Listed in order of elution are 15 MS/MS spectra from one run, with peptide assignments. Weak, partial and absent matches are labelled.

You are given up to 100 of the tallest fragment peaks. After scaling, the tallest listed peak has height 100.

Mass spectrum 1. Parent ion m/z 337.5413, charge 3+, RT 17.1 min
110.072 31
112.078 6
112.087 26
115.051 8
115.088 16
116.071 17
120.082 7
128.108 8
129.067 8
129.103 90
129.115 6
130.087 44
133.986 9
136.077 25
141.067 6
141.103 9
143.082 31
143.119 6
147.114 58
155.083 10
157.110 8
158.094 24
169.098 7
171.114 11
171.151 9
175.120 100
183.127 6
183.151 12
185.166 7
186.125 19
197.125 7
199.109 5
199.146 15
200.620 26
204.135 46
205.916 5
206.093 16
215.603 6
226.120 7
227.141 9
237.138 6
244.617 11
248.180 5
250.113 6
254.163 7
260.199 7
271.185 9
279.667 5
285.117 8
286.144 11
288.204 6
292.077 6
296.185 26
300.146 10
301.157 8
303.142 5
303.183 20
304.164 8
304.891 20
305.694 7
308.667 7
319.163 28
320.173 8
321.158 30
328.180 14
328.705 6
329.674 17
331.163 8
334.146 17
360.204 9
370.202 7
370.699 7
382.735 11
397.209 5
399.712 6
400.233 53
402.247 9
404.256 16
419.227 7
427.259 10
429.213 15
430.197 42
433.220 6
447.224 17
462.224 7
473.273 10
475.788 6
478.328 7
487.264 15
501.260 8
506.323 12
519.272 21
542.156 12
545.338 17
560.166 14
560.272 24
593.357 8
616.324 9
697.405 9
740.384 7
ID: RRPLSPGAR selected as M+1, probability 99%
Explained intensity: 25%
Assigned peaks:
y1 175.120
y3 303.183
y4 400.233
y4^2 200.620
y5 487.264
y7 697.405
y8^2 427.259
b2^2 157.110
b5^2 305.694
b7^2 382.735
y1-NH3 158.094
b2-NH3 296.185
b3-NH3^2 197.125
b4-NH3 506.323
b5-NH3 593.357
a1 129.115
PGA internal 226.120
Imm-R-NH3 112.087

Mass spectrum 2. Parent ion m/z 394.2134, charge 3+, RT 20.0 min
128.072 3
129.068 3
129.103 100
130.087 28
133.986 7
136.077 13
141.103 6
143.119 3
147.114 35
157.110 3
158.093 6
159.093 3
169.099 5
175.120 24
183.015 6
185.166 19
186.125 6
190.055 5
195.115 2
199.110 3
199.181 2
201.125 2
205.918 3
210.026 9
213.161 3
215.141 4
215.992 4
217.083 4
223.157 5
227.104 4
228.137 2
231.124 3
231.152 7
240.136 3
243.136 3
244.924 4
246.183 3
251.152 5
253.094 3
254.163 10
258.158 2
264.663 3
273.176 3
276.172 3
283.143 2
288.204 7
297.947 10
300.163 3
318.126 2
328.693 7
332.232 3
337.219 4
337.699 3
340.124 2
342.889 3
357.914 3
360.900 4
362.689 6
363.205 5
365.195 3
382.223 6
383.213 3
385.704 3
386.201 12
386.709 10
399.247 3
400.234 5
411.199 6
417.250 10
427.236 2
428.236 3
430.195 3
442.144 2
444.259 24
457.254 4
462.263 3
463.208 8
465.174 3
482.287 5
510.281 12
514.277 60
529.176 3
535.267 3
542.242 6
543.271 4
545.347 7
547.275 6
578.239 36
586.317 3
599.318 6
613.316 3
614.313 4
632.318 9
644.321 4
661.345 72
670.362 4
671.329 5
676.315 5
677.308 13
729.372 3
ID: RPQQPEPATR selected as M+1, probability 60%
Assigned peaks:
y1 175.120
y2 276.172
y4 444.259
y6 670.362
b2 254.163
b3 382.223
b4 510.281
y1-H2O 157.110
y1-NH3 158.093
y2-H2O 258.158
y4-NH3 427.236
b3-NH3 365.195
a4 482.287

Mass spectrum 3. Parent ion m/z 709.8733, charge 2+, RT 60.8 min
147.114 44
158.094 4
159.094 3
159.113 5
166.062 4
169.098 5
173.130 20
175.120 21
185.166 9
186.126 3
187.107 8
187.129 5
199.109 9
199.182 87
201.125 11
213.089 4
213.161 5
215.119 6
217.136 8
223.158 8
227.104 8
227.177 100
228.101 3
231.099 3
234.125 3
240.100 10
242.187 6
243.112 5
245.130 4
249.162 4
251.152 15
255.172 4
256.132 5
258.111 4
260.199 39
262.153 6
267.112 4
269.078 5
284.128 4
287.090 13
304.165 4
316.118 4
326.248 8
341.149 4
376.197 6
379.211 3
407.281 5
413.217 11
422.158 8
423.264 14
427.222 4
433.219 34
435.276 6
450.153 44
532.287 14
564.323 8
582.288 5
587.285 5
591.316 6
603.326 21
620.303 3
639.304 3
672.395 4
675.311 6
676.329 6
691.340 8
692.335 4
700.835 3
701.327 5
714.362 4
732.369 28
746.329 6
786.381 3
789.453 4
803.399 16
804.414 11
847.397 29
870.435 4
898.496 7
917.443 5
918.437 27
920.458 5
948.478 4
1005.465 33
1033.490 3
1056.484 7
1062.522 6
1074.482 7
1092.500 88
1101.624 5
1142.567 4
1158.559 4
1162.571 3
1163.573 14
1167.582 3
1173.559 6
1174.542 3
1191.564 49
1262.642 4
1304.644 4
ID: LLVSSADEAVGGSGR selected as M+1, probability 99%
Explained intensity: 51%
Assigned peaks:
y1 175.120
y4 376.197
y5 433.219
y6 532.287
y7 603.326
y8 732.369
y9 847.397
y10 918.437
y11 1005.465
y12 1092.500
y13 1191.564
y14 1304.644
b2 227.177
b3 326.248
y1-NH3 158.094
y8-H2O 714.362
y12-H2O 1074.482
y13-H2O 1173.559
y13-NH3 1174.542
y13-H2O^2 587.285
a2 199.182
LV-CO internal 185.166
LV internal 213.161
ADE internal 316.118

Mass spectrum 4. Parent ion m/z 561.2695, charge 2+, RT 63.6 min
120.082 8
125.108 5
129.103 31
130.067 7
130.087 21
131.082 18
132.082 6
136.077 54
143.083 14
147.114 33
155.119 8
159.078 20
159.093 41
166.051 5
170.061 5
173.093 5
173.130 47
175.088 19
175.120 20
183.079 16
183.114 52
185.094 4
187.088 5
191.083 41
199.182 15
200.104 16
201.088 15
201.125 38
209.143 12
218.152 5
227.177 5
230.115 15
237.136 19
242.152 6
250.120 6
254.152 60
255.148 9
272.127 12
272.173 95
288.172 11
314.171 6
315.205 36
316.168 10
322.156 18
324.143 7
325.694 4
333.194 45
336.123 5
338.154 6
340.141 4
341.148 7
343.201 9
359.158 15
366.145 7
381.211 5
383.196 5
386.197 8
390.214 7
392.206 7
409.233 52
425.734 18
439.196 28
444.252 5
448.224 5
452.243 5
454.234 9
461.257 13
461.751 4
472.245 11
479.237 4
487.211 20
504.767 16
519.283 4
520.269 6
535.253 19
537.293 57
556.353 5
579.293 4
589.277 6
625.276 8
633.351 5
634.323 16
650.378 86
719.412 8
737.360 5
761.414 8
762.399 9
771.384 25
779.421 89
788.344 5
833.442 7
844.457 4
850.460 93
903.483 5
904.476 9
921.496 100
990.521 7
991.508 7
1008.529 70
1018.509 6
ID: YWHVSDWK selected as M+1, probability 95%
Explained intensity: 19%
Assigned peaks:
y1 147.114
y2 333.194
y3 448.224
y4 535.253
y5 634.323
y6 771.384
y6^2 386.197
y7^2 479.237
b3 487.211
b6 788.344
y1-H2O 129.103
y1-NH3 130.087
y2-NH3 316.168
a2 322.156
Imm-Y 136.077
Imm-W 159.093

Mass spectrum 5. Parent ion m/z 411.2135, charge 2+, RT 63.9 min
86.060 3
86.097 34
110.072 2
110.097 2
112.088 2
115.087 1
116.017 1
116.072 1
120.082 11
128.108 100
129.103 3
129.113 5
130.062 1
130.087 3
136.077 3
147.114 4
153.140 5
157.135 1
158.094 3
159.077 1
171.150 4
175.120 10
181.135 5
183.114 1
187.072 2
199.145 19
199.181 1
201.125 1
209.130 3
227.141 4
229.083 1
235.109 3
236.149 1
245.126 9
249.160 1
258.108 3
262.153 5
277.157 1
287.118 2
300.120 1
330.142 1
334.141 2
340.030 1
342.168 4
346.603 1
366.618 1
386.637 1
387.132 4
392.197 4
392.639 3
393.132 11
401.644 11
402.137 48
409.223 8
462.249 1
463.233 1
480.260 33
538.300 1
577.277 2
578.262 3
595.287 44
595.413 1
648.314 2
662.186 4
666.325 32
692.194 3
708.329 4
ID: [Acetyl]-LADAFSR, probability 85%
Precursor mass error: +5.5 ppm
Explained intensity: 71%
Assigned peaks:
y1 175.120
y2 262.153
y3 409.223
y4 480.260
y5 595.287
y6 666.325
b2 227.141
b3 342.168
y1-NH3 158.094
y2-NH3 245.126
y3-NH3 392.197
y4-H2O 462.249
y4-NH3 463.233
y5-H2O 577.277
y5-NH3 578.262
y6-H2O 648.314
b2-H2O 209.130
a1 128.108
a2 199.145
AD-CO internal 159.077
AD internal 187.072
FS internal 235.109
ADA internal 258.108
DAF internal 334.141
Imm-L/I 86.097
Imm-R-NH3 112.088
Imm-F 120.082
Imm-R 129.113

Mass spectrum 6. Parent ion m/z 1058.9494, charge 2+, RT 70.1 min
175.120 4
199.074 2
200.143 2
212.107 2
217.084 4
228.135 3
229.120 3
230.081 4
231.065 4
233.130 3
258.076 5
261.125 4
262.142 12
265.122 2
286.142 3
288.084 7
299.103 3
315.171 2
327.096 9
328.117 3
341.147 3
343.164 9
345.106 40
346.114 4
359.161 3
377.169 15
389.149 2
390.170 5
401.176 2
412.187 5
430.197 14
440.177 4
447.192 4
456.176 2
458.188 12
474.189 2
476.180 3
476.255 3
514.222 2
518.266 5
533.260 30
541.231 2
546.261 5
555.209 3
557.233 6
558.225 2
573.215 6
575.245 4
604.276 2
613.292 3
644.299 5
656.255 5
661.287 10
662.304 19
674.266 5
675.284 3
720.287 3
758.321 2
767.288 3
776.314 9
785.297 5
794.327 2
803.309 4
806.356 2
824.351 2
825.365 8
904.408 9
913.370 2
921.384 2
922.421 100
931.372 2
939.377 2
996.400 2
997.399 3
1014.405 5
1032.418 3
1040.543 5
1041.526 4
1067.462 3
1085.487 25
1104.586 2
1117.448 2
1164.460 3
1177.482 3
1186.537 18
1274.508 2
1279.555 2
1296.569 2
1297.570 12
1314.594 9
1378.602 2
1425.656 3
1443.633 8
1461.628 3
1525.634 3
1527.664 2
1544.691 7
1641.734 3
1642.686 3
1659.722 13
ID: DN[Deamidated]GGIDTEQTYPYEGVDDK, probability 95%
Precursor mass error: +4.1 ppm
Explained intensity: 78%
Assigned peaks:
y2 262.142
y3 377.169
y5 533.260
y6 662.304
y7 825.365
y8 922.421
y9 1085.487
y10 1186.537
y11 1314.594
y12 1443.633
y13 1544.691
y14 1659.722
b2 231.065
b3 288.084
b4 345.106
b5 458.188
b6 573.215
b7 674.266
b8 803.309
b9 931.372
b10 1032.418
y3-H2O 359.161
y6-H2O 644.299
y8-H2O 904.408
y11-H2O 1296.569
y11-NH3 1297.570
y13-NH3 1527.664
y14-NH3 1642.686
b4-H2O 327.096
b5-H2O 440.177
b6-H2O 555.209
b7-H2O 656.255
b8-H2O 785.297
b9-H2O 913.370
b10-H2O 1014.405
b11-H2O 1177.482
a5 430.197
DT-H2O internal 199.074
DT internal 217.084
GGI internal 228.135
ID internal 229.120
N[Deamidated]GG internal 230.081
YP-CO internal 233.130
YP internal 261.125
TY internal 265.122
GID internal 286.142
N[Deamidated]GGI internal 343.164
PYE internal 390.170
PYEG internal 447.192
DTEQ internal 474.189
PYEGV internal 546.261
PYEGVD internal 661.287

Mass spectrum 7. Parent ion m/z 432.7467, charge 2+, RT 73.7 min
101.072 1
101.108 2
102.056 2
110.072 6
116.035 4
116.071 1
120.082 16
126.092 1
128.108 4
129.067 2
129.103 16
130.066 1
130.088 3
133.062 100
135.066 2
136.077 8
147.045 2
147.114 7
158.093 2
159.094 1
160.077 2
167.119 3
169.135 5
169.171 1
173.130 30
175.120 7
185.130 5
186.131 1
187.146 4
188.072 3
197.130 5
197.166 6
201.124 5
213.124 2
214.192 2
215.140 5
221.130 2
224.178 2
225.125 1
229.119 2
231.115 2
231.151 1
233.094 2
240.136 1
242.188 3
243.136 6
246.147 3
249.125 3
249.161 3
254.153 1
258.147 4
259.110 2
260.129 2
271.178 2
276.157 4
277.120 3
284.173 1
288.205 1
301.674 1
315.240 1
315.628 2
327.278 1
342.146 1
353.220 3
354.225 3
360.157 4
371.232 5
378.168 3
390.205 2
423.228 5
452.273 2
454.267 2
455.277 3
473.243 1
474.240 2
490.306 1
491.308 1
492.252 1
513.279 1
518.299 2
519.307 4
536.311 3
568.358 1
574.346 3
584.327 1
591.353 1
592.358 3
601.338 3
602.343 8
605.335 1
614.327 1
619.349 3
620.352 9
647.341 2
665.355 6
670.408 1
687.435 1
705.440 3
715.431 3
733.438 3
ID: KLEFTIN, probability 95%
Precursor mass error: +4.1 ppm
Explained intensity: 38%
Assigned peaks:
y1 133.062
y2 246.147
b2 242.188
b3 371.232
b4 518.299
b5 619.349
y1-NH3 116.035
y2-NH3 229.119
b2-H2O 224.178
b3-H2O 353.220
b5-H2O 601.338
a1 101.108
a2 214.192
a4 490.306
a5 591.353
EFT-H2O internal 360.157
EFT internal 378.168
LEF internal 390.205
Imm-E 102.056
Imm-F 120.082

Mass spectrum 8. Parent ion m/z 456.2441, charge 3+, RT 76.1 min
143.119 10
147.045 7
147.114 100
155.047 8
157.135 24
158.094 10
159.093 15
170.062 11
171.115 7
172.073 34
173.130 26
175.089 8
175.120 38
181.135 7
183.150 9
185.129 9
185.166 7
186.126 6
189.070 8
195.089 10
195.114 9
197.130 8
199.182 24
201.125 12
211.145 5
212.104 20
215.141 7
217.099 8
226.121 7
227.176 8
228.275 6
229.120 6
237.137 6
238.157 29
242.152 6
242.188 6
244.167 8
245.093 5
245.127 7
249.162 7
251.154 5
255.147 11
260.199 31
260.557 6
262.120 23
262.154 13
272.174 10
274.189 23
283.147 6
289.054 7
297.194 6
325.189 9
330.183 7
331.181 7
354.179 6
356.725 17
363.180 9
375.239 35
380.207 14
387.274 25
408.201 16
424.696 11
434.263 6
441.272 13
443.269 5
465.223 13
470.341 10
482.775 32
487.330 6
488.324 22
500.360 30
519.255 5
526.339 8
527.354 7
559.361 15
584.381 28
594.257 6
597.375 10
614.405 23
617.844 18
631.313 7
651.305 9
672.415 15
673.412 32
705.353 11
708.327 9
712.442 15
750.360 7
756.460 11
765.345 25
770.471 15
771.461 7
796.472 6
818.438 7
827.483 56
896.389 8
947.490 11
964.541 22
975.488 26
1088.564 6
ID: MGNVHGWGGPLLK selected as M+1, probability 99%
Explained intensity: 27%
Assigned peaks:
y1 147.114
y2 260.199
y4 470.341
y5 527.354
y6 584.381
y8 827.483
y9 964.541
y9^2 482.775
y12^2 617.844
b2 189.070
b9 896.389
y2-H2O 242.188
GGP internal 212.104
GGPL internal 325.189
GNVH internal 408.201
Imm-W 159.093

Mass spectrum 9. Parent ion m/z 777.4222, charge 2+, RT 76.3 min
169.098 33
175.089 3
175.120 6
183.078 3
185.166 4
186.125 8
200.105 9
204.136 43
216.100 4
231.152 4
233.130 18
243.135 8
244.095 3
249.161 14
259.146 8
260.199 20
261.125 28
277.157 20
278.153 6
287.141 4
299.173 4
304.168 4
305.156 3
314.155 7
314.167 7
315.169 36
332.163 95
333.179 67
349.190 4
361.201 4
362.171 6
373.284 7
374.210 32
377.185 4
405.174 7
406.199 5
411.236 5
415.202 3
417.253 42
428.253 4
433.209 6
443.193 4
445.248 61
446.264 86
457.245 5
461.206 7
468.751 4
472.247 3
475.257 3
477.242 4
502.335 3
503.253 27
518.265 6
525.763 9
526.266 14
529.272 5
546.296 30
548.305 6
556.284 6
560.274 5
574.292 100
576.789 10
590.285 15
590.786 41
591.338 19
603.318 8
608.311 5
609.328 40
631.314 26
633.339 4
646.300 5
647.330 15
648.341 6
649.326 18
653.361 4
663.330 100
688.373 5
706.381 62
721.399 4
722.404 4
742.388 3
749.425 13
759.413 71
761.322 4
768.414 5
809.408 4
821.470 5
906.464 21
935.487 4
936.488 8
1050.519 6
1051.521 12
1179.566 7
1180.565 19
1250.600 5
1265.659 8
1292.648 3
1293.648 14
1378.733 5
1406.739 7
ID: no peptide assigned

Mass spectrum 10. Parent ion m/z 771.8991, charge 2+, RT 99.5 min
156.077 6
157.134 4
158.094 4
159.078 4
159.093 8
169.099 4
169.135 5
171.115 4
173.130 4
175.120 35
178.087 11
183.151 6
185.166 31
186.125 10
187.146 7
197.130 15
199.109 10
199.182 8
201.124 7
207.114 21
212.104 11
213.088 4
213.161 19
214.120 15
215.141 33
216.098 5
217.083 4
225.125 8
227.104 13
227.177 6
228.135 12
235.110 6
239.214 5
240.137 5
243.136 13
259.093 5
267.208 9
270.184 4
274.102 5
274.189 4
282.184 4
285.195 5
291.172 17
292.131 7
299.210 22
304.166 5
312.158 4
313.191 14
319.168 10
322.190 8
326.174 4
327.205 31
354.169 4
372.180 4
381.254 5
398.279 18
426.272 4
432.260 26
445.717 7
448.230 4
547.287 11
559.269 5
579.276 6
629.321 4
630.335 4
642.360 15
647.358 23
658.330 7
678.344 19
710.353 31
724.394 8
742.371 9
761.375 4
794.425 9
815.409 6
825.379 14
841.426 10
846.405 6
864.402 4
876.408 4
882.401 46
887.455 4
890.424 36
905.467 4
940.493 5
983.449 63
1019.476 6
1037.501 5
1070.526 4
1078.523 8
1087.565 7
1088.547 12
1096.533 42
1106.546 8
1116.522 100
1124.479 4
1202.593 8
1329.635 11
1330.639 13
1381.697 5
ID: VLGGVPEPDVMWSR selected as M+1, probability 99%
Explained intensity: 35%
Assigned peaks:
y1 175.120
y3 448.230
y4 579.276
y5 678.344
y7 890.424
y7^2 445.717
y8 1019.476
y9 1116.522
y12 1329.635
b2 213.161
b3 270.184
b4 327.205
b5 426.272
y1-NH3 158.094
a2 185.166
a4 299.210
a5 398.279
GGV internal 214.120
LGG internal 228.135
PDV internal 312.158
VPE internal 326.174
Imm-W 159.093
y12 iso1 1330.639

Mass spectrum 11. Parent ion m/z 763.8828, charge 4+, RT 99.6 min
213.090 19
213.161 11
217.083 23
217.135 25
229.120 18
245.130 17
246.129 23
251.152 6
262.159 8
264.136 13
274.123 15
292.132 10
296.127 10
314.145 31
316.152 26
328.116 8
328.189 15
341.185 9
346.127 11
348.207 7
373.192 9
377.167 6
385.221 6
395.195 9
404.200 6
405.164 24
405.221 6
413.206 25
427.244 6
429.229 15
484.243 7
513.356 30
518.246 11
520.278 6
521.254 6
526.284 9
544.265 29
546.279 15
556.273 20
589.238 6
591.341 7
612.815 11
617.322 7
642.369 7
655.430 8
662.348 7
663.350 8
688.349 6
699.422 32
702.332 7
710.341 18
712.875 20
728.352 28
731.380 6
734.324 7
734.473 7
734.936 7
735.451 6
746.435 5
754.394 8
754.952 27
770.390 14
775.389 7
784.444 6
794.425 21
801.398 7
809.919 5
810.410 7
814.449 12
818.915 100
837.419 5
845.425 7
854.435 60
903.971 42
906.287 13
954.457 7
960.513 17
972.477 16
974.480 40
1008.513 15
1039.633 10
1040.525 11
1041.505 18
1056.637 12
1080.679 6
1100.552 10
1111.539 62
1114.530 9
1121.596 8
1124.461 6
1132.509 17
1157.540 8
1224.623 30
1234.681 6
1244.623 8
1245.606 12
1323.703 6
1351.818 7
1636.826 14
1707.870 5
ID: VVETDPSPFC[Carbamidomethyl]IVAPDTVIHC[Carbamidomethyl]DGEPIKR selected as M+1, probability 99%
Explained intensity: 68%
Assigned peaks:
y4 513.356
y6 699.422
y7 814.449
y8 974.480
y9 1111.539
y9^2 556.273
y10 1224.623
y10^2 612.815
y11 1323.703
y11^2 662.348
y12^2 712.875
y13^2 770.390
y14 1636.826
y14^2 818.915
y14^3 546.279
y15 1707.870
y15^2 854.435
y16^2 903.971
y17^2 960.513
y18^2 1040.525
y20^3 775.389
b3 328.189
b5 544.265
b7 728.352
b9 972.477
b10 1132.509
y14-H2O^2 809.919
y14-NH3^2 810.410
y15-H2O^2 845.425
b7-H2O 710.341
b9-H2O 954.457
DP internal 213.090
IV internal 213.161
TD internal 217.083
PF-CO internal 217.135
VE internal 229.120
PF internal 245.130
C[Carbamidomethyl]I-CO internal 246.129
IH internal 251.152
C[Carbamidomethyl]I internal 274.123
DTV internal 316.152
ETD-H2O internal 328.116
ETD internal 346.127
C[Carbamidomethyl]IV internal 373.192
PFC[Carbamidomethyl] internal 405.164
PDTV internal 413.206
PFC[Carbamidomethyl]I internal 518.246
PDTVIH internal 663.350
PSPFC[Carbamidomethyl]I internal 702.332

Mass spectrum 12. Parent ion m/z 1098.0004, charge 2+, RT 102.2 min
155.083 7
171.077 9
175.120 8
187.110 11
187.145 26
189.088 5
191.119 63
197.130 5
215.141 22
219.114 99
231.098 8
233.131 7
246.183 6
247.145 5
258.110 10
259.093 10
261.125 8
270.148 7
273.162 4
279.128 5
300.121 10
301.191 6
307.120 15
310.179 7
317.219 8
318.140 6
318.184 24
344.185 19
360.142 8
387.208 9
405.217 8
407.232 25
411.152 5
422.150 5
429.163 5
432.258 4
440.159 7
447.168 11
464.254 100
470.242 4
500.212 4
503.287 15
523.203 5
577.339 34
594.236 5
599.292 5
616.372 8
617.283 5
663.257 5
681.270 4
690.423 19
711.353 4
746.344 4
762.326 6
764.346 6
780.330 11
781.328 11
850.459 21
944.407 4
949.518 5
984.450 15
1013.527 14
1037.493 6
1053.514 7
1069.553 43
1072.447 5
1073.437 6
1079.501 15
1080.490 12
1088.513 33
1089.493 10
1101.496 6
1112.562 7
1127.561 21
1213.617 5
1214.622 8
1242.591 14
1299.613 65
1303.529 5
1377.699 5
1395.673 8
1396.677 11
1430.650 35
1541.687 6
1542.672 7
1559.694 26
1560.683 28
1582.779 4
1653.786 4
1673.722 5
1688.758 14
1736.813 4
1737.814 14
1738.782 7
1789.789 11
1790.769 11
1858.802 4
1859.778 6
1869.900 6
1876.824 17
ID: AFVSTEEMGDNYC[Carbamidomethyl]LLGPYK selected as M+1, probability 99%
Explained intensity: 54%
Assigned peaks:
y2 310.179
y3 407.232
y4 464.254
y5 577.339
y6 690.423
y7 850.459
y8 1013.527
y9 1127.561
y10 1242.591
y11 1299.613
y12 1430.650
y13 1559.694
y15 1789.789
y16 1876.824
b2 219.114
b3 318.184
b4 405.217
b7 764.346
y13-H2O 1541.687
y13-NH3 1542.672
y16-H2O 1858.802
b4-H2O 387.208
b7-H2O 746.344
a2 191.119
GP internal 155.083
ST-H2O internal 171.077
VS internal 187.110
ST internal 189.088
TE internal 231.098
PY-CO internal 233.131
FV internal 247.145
EE internal 259.093
PY internal 261.125
TEE internal 360.142

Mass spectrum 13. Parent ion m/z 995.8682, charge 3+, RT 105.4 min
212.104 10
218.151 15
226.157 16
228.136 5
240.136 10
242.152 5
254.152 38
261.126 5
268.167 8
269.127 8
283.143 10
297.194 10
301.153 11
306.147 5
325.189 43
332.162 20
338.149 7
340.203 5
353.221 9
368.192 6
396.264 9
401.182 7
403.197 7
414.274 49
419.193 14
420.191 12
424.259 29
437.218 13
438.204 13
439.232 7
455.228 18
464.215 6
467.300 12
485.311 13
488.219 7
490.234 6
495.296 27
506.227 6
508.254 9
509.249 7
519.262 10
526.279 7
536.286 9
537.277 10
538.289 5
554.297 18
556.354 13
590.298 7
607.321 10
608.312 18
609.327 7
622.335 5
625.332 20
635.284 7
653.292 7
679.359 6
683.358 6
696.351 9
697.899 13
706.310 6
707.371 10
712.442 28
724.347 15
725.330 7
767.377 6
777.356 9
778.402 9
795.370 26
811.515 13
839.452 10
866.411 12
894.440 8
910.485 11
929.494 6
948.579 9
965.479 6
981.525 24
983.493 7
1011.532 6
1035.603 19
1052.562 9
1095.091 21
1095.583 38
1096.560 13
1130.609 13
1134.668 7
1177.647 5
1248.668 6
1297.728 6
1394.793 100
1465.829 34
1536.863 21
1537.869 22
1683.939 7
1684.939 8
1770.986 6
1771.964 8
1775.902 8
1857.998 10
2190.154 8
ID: VSNPGVAVAPAYSSFAAPYVSHVGVAAPVAK selected as M+2, probability 99%
Explained intensity: 65%
Assigned peaks:
y2 218.151
y4 414.274
y5 485.311
y6 556.354
y8 712.442
y9 811.515
y10 948.579
y11 1035.603
y12 1134.668
y13 1297.728
y14 1394.793
y14^2 697.899
y15 1465.829
y16 1536.863
y17 1683.939
y18 1770.986
y19 1857.998
y19^2 929.494
y22^2 1095.091
y23^2 1130.609
b3 301.153
b5 455.228
b6 554.297
b7 625.332
y4-H2O 396.264
b3-H2O 283.143
b5-H2O 437.218
b5-NH3 438.204
b6-H2O 536.286
b6-NH3 537.277
b7-H2O 607.321
b7-NH3 608.312
b8-NH3 707.371
NP internal 212.104
GVA internal 228.136
APA internal 240.136
AVA internal 242.152
PGV internal 254.152
PY internal 261.126
VAP internal 268.167
NPG internal 269.127
SFA internal 306.147
PGVA internal 325.189
PAY internal 332.162
PAYS internal 419.193
PGVAV internal 424.259
PGVAVA internal 495.296
PAYSS internal 506.227
PYVSHV internal 683.358
y16 iso1 1537.869
y17 iso1 1684.939

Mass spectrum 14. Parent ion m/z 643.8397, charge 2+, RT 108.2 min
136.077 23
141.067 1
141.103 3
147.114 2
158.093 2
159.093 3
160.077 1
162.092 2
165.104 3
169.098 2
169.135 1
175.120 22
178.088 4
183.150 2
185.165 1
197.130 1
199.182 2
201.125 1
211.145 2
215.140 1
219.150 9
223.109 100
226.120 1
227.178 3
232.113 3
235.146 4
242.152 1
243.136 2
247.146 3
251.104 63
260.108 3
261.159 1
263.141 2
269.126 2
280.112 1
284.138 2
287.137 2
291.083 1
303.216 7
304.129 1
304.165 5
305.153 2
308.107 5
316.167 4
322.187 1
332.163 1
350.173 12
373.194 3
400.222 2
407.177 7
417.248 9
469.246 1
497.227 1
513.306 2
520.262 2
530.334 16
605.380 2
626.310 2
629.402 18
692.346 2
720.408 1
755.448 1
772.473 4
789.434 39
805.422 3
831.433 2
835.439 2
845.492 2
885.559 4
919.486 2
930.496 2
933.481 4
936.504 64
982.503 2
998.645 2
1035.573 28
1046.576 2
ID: SYVFC[Carbamidomethyl]VLLER selected as M+1, probability 99%
Explained intensity: 83%
Assigned peaks:
y1 175.120
y2 304.165
y3 417.248
y4 530.334
y5 629.402
y6 789.434
y7 936.504
y8 1035.573
b2 251.104
b3 350.173
y1-NH3 158.093
y2-NH3 287.137
y3-NH3 400.222
y4-NH3 513.306
b3-H2O 332.163
a2 223.109
LL-CO internal 199.182
LE-CO internal 215.140
VF-CO internal 219.150
LL internal 227.178
C[Carbamidomethyl]V-CO internal 232.113
YV-CO internal 235.146
LE internal 243.136
VF internal 247.146
C[Carbamidomethyl]V internal 260.108
YV internal 263.141
FC[Carbamidomethyl]-CO internal 280.112
FC[Carbamidomethyl] internal 308.107
C[Carbamidomethyl]VL internal 373.194
VFC[Carbamidomethyl] internal 407.177
FC[Carbamidomethyl]VL internal 520.262
Imm-Y 136.077

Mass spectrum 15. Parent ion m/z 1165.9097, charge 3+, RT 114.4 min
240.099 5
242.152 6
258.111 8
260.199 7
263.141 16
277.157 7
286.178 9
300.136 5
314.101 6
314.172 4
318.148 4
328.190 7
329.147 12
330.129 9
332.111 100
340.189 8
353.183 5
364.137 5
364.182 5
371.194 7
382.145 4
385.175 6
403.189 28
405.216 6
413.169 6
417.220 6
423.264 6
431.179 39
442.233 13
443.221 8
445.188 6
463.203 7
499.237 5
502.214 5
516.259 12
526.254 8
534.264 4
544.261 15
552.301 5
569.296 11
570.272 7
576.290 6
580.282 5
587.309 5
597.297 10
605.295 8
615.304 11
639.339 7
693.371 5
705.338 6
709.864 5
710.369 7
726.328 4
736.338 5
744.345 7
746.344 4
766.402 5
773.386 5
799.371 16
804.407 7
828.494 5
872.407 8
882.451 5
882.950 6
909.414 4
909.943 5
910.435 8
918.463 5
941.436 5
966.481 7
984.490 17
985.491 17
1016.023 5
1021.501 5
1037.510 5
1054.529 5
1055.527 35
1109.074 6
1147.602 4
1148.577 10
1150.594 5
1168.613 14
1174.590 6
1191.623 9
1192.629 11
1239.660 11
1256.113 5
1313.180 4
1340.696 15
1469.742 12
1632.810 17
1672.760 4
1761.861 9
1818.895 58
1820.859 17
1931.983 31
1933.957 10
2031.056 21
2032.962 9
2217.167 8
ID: TDDVLAEQLYMSVVIGEYETAIAK[Carbamidomethyl]C[Carbamidomethyl]SEYLK, probability 90%
Precursor mass error: +6.7 ppm
Explained intensity: 59%
Assigned peaks:
y2 260.199
y3 423.264
y4 552.301
y5 639.339
y6 799.371
y7 984.490
y8 1055.527
y9 1168.613
y10 1239.660
y11 1340.696
y12 1469.742
y13 1632.810
y14 1761.861
y15^2 909.943
y16^2 966.481
y17^2 1016.023
y19^2 1109.074
y20^2 1174.590
y21^2 1256.113
b3 332.111
b4 431.179
b5 544.261
b6 615.304
b7 744.345
b8 872.407
b9 985.491
y8-H2O 1037.510
y9-H2O 1150.594
y9-NH3^2 576.290
b3-H2O 314.101
b4-H2O 413.169
b5-H2O 526.254
b6-H2O 597.297
b7-H2O 726.328
a4 403.189
a6 587.309
EQ-H2O internal 240.099
QL internal 242.152
EQ internal 258.111
LY internal 277.157
SVV internal 286.178
LAE internal 314.172
MSV internal 318.148
DVL internal 328.190
AEQ internal 329.147
EQL-H2O internal 353.183
YMS-H2O internal 364.137
EQL internal 371.194
YMS internal 382.145
QLY internal 405.216
MSVV internal 417.220
LAEQ internal 442.233
EQLY internal 534.264

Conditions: The origin of the sample is Bombyx mori. The digesting enzyme was trypsin. The peptide ions were fragmented by HCD; the mass spectrometer was Orbitrap Exploris 480.